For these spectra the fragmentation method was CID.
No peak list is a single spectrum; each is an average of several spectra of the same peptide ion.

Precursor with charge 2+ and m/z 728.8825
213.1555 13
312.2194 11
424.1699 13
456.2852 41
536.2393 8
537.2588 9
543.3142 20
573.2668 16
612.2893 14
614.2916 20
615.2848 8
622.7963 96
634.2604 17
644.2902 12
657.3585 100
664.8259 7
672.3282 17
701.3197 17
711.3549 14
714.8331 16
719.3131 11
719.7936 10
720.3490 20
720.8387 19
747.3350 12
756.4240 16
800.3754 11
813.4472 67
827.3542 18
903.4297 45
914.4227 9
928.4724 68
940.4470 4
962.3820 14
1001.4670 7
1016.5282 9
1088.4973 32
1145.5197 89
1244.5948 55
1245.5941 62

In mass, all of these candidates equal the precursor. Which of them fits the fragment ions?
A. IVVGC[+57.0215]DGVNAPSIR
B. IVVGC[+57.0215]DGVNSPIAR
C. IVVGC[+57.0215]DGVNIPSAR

B: IVVGC[+57.0215]DGVNSPIAR.

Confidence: confident, 99%
Marked peaks: 657.36 is y6, 622.80 is y12^2, 1145.52 is y11, 928.47 is y9, 813.45 is y8, 1245.59 is y12+i, 1244.59 is y12, 456.29 is y4, 1088.50 is y10, 614.29 is y12-NH3^2, 720.35 is precursor-NH3^2, 543.31 is y5, 720.84 is precursor-NH3^2+i, 672.33 is y13^2, 701.32 is b7, 573.27 is y11^2, 756.42 is y7, 213.16 is b2, 644.29 is b6, 312.22 is b3, 800.38 is b8, 914.42 is b9, 536.24 is y10-NH3^2, 1001.47 is b10